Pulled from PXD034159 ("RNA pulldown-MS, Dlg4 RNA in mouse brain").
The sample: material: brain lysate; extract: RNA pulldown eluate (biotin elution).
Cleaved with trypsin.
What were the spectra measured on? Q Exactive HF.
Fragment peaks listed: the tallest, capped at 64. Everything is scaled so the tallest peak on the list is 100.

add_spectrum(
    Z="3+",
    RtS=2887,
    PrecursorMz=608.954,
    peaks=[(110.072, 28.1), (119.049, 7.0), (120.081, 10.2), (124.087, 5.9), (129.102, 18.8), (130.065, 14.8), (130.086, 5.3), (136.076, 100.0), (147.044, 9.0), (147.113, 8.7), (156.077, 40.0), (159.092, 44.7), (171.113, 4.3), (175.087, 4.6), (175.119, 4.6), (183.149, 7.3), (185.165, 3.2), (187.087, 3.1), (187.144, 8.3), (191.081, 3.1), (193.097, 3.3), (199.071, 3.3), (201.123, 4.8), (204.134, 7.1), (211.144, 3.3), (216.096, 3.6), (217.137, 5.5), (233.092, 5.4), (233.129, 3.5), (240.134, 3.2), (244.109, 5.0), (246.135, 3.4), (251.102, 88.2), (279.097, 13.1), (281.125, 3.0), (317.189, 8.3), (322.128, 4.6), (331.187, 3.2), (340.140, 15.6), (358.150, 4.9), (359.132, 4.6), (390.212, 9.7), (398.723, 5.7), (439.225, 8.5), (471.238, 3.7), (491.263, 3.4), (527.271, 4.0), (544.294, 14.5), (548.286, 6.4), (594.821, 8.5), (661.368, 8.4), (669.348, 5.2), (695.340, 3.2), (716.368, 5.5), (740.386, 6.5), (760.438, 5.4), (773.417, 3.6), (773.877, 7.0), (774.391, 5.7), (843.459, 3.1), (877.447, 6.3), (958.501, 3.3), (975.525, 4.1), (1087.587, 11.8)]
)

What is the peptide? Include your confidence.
{"DYDGWTPLHAAAHWGK": "99%"}

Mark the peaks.
| m/z | ion |
|---|---|
| 136.08 | immonium Y |
| 251.10 | a2+ |
| 159.09 | immonium W |
| 110.07 | immonium H |
| 129.10 | y1-H2O+ |
| 544.29 | y10++ |
| 279.10 | b2+ |
| 1087.59 | y10+ |
| 390.21 | y3+ |
| 147.11 | y1+ |
| 439.23 | y8++ |
| 594.82 | y11++ |
| 183.15 | int PL-CO |
| 204.13 | y2+ |
| 773.88 | y14++ |
| 740.39 | y7+ |
| 877.45 | y8+ |
| 716.37 | y13++ |
| 130.09 | y1-NH3+ |
| 669.35 | y6+ |
| 244.11 | int GW |
| 359.13 | int DGW |
| 527.27 | y4+ |
| 211.14 | int PL |